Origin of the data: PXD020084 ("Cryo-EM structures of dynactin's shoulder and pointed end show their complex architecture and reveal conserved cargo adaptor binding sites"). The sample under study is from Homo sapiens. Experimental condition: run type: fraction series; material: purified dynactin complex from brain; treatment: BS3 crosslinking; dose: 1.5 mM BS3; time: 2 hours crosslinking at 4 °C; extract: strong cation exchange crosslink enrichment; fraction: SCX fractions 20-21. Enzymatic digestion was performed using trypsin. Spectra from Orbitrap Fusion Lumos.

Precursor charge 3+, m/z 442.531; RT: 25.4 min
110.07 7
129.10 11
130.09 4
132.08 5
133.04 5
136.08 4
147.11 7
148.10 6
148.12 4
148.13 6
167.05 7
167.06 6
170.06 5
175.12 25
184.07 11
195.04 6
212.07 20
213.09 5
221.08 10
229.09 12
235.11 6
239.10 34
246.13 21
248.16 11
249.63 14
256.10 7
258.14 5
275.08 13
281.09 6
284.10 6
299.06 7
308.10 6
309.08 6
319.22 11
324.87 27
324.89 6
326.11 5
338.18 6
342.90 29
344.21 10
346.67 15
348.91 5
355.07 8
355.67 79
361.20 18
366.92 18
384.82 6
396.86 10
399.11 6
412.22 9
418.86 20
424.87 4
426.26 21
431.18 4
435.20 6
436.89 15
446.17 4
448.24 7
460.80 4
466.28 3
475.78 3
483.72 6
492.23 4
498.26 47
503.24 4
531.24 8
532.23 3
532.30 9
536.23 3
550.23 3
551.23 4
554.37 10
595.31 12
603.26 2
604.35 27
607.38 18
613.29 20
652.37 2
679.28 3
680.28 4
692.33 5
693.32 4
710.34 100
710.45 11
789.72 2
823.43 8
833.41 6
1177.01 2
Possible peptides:
1. NNNC[+57.0215]IPDHWR (very strong, 99%)
Formula: C55H80N20O17S | Share of listed intensity explained: 43% | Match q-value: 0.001 | Source protein: Low-density lipoprotein receptor-related protein 1B (LRP1B, Q9NZR2) | Taxon: Homo sapiens | Precursor neutral mass: 1324.571 Da
Ions assigned: 110.07 H immonium | 133.04 C(cam) immonium | 175.12 y1 | 212.07 b2-17 | 213.09 int(PD) | 229.09 b2 | 249.63 y3^2+ | 275.08 int(NC[+57.0215]) | 326.11 b3-17 | 346.67 y5-18^2+ | 355.67 y5^2+ | 361.20 y2 | 412.22 y6^2+ | 483.72 y7-17^2+ | 492.23 y7^2+ | 498.26 y3 | 536.23 int(PDHW) | 613.29 y4 | 692.33 y5-18 | 693.32 y5-17 | 710.34 y5 | 823.43 y6